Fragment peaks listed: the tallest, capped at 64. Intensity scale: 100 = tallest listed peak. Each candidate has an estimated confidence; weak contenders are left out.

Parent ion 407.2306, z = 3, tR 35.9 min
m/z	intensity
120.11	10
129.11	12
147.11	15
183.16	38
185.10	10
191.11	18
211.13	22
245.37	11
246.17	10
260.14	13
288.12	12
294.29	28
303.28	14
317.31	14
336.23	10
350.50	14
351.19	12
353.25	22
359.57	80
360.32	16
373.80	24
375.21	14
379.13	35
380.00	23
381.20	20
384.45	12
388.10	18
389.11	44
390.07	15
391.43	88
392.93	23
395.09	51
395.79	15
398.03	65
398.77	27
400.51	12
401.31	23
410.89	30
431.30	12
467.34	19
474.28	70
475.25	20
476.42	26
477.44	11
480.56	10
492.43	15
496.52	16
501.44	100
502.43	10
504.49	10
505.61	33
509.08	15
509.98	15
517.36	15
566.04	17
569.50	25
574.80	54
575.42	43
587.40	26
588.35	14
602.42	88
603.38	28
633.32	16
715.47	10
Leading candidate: AFREELDVLK
Match confidence: very high
Alternatives: none close
Mods: none; Molecular formula: C55H90N14O17; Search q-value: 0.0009; Observed mass: 1218.670 Da; Cleavage: one end was not made by the enzyme; Residues whose order the peaks leave open: none
Identified fragments: imm(F) = 120.11; y1-H2O = 129.11; y1 = 147.11; a2 = 191.11; y2 = 260.14; y5++ = 294.29; b5++ = 317.31; y3 = 359.57; b6++ = 373.80; b3 = 375.21; b7++ = 431.30; y4 = 474.28; y4 13C = 475.25; y8++ = 501.44; y9++ = 574.80; y5 = 587.40; b5 = 633.32

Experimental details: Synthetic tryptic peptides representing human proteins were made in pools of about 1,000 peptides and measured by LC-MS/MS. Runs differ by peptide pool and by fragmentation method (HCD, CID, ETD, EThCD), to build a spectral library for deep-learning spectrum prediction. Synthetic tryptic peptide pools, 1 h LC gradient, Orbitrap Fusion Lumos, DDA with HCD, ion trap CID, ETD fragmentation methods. Conditions of this sample: run type: standard; material: synthetic tryptic peptide pool. Fragmentation used: CID. The fragment scans are low resolution (about ±0.5 m/z). No biological sample was used; the peptides were synthesised.